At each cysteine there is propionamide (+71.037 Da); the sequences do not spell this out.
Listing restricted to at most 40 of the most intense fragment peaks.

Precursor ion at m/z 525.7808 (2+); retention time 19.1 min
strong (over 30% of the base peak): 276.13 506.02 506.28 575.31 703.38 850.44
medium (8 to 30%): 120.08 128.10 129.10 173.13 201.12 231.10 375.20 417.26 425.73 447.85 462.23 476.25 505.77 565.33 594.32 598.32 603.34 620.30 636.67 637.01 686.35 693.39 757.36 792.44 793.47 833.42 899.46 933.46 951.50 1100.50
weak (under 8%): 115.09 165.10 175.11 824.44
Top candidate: VTFQLSAER
Assignment confidence: high, 99%
PTMs: none | Formula: C46H75N13O15 | Precursor error: -3.3 ppm | Bonds covered: 6 of 8 | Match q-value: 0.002 | Precursor neutral mass: 1049.547 Da | Residues whose order the peaks leave open: A7-R9
Explained peaks: {"y3": 375.20, "y4": 462.23, "y5": 575.31, "y6": 703.38, "y7": 850.44, "y8": 951.50, "b2": 201.12, "b4": 476.25, "y6-NH3": 686.35, "y7-NH3": 833.42, "a2": 173.13, "internal-FQ": 276.13, "Imm-F": 120.08}

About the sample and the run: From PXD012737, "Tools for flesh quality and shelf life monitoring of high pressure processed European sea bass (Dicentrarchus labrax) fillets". Source species: Dicentrarchus labrax. Experimental condition: run type: pooled QC. The protease used was trypsin. Tandem mass spectra were obtained on TripleTOF 5600.